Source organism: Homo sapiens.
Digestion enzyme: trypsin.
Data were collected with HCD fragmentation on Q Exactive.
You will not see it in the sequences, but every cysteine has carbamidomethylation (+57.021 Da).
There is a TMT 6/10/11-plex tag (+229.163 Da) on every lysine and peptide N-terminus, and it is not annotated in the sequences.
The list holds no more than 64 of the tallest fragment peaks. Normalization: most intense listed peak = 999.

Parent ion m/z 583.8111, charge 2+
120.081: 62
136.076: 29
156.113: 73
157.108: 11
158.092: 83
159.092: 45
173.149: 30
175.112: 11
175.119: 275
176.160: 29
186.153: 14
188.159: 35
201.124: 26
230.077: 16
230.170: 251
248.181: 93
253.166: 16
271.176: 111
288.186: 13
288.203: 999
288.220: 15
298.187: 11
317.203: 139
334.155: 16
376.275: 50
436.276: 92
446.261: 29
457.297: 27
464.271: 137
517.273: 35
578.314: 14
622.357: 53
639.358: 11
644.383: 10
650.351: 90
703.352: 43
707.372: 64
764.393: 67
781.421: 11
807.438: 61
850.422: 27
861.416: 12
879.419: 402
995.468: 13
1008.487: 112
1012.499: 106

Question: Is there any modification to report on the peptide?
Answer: No, there is none to report.

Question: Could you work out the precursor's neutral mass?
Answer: Applying (m/z − 1.00728) × 2 yields 1165.608 Da.

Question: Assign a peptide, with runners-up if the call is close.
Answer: SFWGGDLR, secure

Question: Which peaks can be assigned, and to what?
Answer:
175.119	y1
288.203	y2
517.273	y5
703.352	y6
850.422	y7
317.203	b1
464.271	b2
650.351	b3
707.372	b4
764.393	b5
879.419	b6
157.108	y1-H2O
158.092	y1-NH3
271.176	y2-NH3
446.261	b2-H2O
861.416	b6-H2O
436.276	a2
622.357	a3
230.077	internal GGD
334.155	internal FW
120.081	imm F
159.092	imm W
230.170	whole tag

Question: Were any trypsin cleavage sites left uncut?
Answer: None.

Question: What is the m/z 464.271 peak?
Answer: m/z 464.271 represents b2, namely the first 2 residues (SF), charge 1+.